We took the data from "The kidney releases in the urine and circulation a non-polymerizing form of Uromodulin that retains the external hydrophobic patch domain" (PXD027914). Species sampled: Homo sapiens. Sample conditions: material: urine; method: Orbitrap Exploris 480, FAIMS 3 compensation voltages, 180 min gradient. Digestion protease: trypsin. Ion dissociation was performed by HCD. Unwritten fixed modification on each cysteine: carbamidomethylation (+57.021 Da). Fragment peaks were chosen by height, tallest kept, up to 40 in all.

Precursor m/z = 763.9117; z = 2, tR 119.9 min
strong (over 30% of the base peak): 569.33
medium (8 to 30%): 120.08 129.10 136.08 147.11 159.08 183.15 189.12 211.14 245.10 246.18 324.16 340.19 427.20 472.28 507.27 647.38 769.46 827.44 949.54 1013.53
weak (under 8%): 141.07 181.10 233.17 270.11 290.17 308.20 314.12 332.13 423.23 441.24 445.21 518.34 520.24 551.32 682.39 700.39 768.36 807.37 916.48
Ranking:
1. ITGTM(+15.99)PPLPLEATGL - 0.70
Fragment ions:
189.12,y2
290.17,y3
520.24,b5
700.39,y7
827.44,b8